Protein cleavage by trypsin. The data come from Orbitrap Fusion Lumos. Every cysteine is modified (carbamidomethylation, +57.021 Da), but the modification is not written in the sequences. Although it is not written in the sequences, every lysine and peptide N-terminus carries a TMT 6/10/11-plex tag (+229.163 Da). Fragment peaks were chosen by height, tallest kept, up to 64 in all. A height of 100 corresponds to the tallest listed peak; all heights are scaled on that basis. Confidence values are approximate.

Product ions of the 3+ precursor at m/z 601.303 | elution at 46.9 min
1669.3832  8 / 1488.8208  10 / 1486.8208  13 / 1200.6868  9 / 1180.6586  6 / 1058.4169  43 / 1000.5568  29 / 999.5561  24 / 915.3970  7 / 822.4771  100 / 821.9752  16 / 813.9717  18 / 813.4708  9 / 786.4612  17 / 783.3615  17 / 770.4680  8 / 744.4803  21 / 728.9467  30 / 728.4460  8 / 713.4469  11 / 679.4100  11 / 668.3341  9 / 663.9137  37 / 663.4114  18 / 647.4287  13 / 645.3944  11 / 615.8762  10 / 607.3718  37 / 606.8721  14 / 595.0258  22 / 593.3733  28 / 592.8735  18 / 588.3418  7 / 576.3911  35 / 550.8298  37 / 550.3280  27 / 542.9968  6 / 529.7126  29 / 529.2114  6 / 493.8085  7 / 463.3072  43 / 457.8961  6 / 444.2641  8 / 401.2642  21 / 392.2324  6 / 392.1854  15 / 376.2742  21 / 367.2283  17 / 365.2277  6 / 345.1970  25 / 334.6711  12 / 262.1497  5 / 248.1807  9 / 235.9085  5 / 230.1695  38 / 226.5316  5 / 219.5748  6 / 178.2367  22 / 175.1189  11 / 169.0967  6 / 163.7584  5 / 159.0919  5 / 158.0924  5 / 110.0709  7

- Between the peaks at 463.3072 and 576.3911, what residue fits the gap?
  Difference 113.0839, in line with leucine or isoleucine (L/I) (residue mass 113.0841).

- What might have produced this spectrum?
  1) HWDDCDPALSK [99%]

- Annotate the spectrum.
  immonium H: 110.0709
immonium W: 159.0919
cleaved tag: 230.1695
b3++: 334.6711
b1+: 367.2283
y1+: 376.2742
b4++: 392.1854
y2+: 463.3072
b6++: 529.7126
y3+: 576.3911
y4+: 647.4287
b3+: 668.3341
y5+: 744.4803
b4+: 783.3615
b6+: 1058.4169